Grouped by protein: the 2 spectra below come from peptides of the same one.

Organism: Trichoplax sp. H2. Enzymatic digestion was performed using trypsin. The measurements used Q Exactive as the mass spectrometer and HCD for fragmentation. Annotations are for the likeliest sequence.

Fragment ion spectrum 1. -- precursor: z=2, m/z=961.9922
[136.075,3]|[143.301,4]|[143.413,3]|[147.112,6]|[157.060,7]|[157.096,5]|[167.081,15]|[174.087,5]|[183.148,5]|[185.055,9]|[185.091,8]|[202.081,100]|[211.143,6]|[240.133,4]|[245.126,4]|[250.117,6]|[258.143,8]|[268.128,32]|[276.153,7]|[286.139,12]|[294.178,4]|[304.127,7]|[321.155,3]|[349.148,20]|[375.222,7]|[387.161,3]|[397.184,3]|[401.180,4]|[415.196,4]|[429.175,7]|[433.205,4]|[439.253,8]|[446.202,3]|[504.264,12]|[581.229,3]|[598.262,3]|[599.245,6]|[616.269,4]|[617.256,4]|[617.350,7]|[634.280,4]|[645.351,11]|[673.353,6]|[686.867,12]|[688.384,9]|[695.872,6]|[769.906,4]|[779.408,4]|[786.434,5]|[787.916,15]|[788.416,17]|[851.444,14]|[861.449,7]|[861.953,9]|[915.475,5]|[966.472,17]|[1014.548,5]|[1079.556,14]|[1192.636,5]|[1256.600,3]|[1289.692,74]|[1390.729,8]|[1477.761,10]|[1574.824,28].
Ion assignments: y1 +K (147.11); y2 +E (276.15); y3 +V (375.22); y4 +E (504.26); y5 +I (617.35); y6 +A (688.38); y7 +Y (851.44); y8 +D (966.47); y9 +L (1079.56); y10 +L (1192.64); y11 +P (1289.69); y11²⁺ (645.35); y12 +T (1390.73); y12²⁺ (695.87); y13 +S (1477.76); y14 +P (1574.82); y14²⁺ (787.92); y15²⁺ +F (861.45); b2 +SN (202.08); b3 +F (349.15); b4 +P (446.20); b6 +ST (634.28); y2-H2O (258.14); y12-H2O²⁺ (686.87); y14-NH3²⁺ (779.41); b2-NH3 (185.06); b4-NH3 (429.18); b6-H2O (616.27); b6-NH3 (617.26); a2 (174.09); a3 (321.16); int(PS-CO) (157.10); int(PS-H2O) (167.08); int(PL-CO) (183.15); int(PS) (185.09); int(PL) (211.14); int(FP) (245.13); int(PST-H2O) (268.13); int(PST) (286.14); int(FPST) (433.21); int(PLLD) (439.25); int(PLLDYA) (673.35); immonium Y (136.08); y14²⁺ 13C (788.42); y15²⁺ 13C (861.95)
Suggested sequence: SNFPSTPLLDYAIEVEK
Conf.: 0.99

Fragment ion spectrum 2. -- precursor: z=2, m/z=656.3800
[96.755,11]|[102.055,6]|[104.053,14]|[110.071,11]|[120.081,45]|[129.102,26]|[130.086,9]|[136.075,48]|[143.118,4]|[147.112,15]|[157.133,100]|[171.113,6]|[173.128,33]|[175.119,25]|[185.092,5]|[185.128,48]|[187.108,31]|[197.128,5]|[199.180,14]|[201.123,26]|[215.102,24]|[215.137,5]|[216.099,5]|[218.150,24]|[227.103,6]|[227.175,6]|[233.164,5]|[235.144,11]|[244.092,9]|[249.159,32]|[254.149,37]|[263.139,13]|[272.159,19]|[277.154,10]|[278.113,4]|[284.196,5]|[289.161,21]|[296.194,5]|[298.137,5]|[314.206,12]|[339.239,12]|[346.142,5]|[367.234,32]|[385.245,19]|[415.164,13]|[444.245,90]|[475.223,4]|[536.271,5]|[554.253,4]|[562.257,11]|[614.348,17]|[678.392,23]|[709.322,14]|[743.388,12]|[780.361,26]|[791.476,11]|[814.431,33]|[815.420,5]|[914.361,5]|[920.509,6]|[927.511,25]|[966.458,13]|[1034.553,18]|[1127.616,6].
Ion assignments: y1 +K (147.11); y2 +A (218.15); y4 +PE (444.25); y6 +GI (614.35); y7 +E (743.39); y8 +A (814.43); y9 +I (927.51); y11 +SI (1127.62); b2 +AI (185.13); b3 +S (272.16); b4 +I (385.25); y1-H2O (129.10); y1-NH3 (130.09); y2-NH3 (201.12); b3-H2O (254.15); b4-H2O (367.23); a2 (157.13); int(GI-CO) (143.12); int(GI) (171.11); int(II-CO) (199.18); int(PE) (227.10); int(II) (227.18); int(ISI-H2O) (296.19); int(PEA) (298.14); int(ISI) (314.21); immonium E (102.06)
Suggested sequence: AISIIAEGIPEAK
Conf.: 0.99

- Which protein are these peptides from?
  ATP-citrate synthase (TRIADDRAFT_22398, B3RQH9, Trichoplax adhaerens).

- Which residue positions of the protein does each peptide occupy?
  AISIIAEGIPEAK (579-591), SNFPSTPLLDYAIEVEK (982-998).

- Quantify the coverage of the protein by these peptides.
  Coverage by residue: 30 of 1088 (3%).